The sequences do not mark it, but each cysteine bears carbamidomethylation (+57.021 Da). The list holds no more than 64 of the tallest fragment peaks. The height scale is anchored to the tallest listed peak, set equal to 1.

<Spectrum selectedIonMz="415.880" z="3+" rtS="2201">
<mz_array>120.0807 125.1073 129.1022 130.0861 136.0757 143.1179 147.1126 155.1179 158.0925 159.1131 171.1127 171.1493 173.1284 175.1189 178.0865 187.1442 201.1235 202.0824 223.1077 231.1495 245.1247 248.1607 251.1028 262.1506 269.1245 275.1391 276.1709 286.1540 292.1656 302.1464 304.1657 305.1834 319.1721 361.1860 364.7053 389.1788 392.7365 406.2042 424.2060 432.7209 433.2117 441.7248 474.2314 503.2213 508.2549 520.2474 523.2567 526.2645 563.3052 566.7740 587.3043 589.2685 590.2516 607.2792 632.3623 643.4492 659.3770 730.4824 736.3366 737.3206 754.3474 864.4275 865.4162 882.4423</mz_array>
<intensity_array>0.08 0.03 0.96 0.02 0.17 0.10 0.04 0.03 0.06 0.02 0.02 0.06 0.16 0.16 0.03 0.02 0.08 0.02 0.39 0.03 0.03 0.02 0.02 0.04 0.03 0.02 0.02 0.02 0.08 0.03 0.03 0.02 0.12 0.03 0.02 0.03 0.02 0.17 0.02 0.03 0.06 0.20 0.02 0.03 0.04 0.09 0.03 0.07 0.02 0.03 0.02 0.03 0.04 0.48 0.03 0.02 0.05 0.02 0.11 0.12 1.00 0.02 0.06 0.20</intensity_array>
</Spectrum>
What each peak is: 175.1189 is y1 | 262.1506 is y2 | 319.1721 is y3 | 406.2042 is y4 | 520.2474 is y5 | 607.2792 is y6 | 754.3474 is y7 | 882.4423 is y8 | 441.7248 is y8(2+) | 523.2567 is y9(2+) | 566.7740 is y10(2+) | 201.1235 is b2 | 158.0925 is y1-NH3 | 245.1247 is y2-NH3 | 302.1464 is y3-NH3 | 389.1788 is y4-NH3 | 503.2213 is y5-NH3 | 589.2685 is y6-H2O | 590.2516 is y6-NH3 | 736.3366 is y7-H2O | 737.3206 is y7-NH3 | 864.4275 is y8-H2O | 865.4162 is y8-NH3 | 432.7209 is y8-H2O(2+) | 433.2117 is y8-NH3(2+) | 173.1284 is a2 | 202.0824 is int(SN) | 223.1077 is int(SY-CO) | 251.1028 is int(SY) | 276.1709 is int(KF) | 292.1656 is int(YK) | 526.2645 is int(SYKF) | 120.0807 is Imm-F | 136.0757 is Imm-Y
Possible identities:
* LSYKFSNSGSR 0.99
Calculated monoisotopic mass: 1244.6149 Da
Intensity explained: 70%
Cleavages seen: 10 of 10
Protein match: Phospholipase A2, membrane associated (PLA2G2A, P14555)
Protein positions: 84-94
Neutral mass: 1244.618 Da
Stretches of unproven order: none

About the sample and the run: The biological source of the sample is Homo sapiens. Experimental condition: clinical group: histologically normal; time: adult; material: gallbladder; extract: basic reversed-phase peptide fractionation; method: basic reversed-phase fractionation, LTQ Orbitrap Elite; fraction: 10. Fragmentation | HCD.